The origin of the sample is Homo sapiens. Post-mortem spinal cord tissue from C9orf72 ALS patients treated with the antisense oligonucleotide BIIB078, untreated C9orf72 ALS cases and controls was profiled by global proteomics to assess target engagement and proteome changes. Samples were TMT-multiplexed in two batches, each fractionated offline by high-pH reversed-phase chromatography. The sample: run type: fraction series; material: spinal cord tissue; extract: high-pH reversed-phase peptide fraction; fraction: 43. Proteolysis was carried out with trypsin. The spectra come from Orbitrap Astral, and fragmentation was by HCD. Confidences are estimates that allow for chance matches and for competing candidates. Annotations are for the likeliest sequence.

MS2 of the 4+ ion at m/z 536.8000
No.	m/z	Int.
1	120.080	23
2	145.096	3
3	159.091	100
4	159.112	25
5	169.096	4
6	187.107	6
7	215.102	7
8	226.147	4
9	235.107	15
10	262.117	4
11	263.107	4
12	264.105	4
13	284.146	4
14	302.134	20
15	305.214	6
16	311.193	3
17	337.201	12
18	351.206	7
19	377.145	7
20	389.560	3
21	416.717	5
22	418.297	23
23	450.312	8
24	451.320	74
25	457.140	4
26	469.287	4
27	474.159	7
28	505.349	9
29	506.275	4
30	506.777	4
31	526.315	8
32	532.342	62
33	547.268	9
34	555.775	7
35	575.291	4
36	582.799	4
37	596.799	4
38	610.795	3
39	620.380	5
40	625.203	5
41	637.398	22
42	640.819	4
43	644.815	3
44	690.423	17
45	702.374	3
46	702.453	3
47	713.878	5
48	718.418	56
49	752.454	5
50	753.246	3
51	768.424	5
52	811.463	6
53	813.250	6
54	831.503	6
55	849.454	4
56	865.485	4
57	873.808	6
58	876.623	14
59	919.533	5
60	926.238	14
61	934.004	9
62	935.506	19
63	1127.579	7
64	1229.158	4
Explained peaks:
m/z 451.320: y1 +K[+304.2071]
m/z 637.398: y2 +W
m/z 865.485: y4 +NN
m/z 506.777: y5²⁺ +F
m/z 1127.579: y6 +D
m/z 713.878: y9²⁺ +LSV
m/z 418.297: b1 +[+304.2071]-L
m/z 532.342: b2 +N
m/z 718.418: b3 +W
m/z 831.503: b4 +L
m/z 555.775: y6-NH3²⁺
m/z 690.423: a3
m/z 159.112: int SV-CO
m/z 169.096: int SV-H2O
m/z 187.107: int SV
m/z 215.102: int VD
m/z 262.117: int FN
m/z 302.134: int SVD
m/z 377.145: int DFN
m/z 120.080: imm. F
m/z 159.091: imm. W
m/z 305.214: intact tag
Best candidate: [+304.2071]-LNWLSVDFNNWK[+304.2071]
Confidence in the match: confident, 99%
Mods: a TMTpro tag on the N-terminus and a TMTpro tag on K12 | Elemental formula: C89[13C]14H152N20[15N]4O25 | Mass error: -0.1 ppm | Matched intensity: 66% | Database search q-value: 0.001 | Protein match: Prostaglandin E synthase 3 (PTGES3, Q15185) | Precursor neutral mass: 2143.171 Da | Residues whose order the peaks leave open: S5-V6